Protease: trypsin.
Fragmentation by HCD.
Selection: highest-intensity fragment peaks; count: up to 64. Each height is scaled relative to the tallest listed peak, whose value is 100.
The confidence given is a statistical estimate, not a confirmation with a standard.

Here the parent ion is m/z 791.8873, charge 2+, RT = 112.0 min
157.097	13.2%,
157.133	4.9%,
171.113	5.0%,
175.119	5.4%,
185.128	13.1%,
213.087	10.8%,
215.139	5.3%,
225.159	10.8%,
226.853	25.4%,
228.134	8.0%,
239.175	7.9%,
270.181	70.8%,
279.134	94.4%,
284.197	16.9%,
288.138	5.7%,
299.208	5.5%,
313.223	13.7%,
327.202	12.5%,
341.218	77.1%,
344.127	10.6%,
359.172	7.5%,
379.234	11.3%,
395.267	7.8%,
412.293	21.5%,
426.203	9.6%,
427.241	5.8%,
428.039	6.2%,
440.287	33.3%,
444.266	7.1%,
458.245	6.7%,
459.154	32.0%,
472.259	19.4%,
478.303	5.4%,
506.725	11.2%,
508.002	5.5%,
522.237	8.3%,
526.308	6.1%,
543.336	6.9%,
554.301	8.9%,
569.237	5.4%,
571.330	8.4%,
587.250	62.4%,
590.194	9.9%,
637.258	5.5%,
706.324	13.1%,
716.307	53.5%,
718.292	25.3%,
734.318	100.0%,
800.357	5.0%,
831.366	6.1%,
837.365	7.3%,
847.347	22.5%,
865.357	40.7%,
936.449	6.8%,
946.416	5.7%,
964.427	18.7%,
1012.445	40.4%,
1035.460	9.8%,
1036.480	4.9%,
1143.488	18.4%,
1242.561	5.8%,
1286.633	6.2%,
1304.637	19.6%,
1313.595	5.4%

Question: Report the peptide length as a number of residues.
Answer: 14 residues long.

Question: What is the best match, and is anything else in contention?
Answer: GVLAVMPDMDKFPY [99%]

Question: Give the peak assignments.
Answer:
y(2)	279.134
y(3)	426.203
y(4)	554.301
y(8)	1012.445
y(8)^2	506.725
y(9)	1143.488
y(10)	1242.561
y(11)	1313.595
b(2)	157.097
b(3)	270.181
b(4)	341.218
b(5)	440.287
b(6)	571.330
b(12)	1304.637
b(12)-18	1286.633
a(4)	313.223
a(5)	412.293
a(6)	543.336
internal VLA	284.197
internal MPD	344.127
internal PDMD	459.154
internal MDKF	522.237
internal PDMDK	587.250
internal PDMDKF	734.318

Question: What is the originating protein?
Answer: Polyribonucleotide nucleotidyltransferase (pnp, Q8X9M3), residues 410 to 423.

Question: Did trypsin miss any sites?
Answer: It contains 1, located after K11.

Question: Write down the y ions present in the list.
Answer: y2, y3, y4, y8, y9, y10 and y11.

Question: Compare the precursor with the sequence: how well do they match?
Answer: Theoretical m/z 791.8858; mass error +1.8 ppm.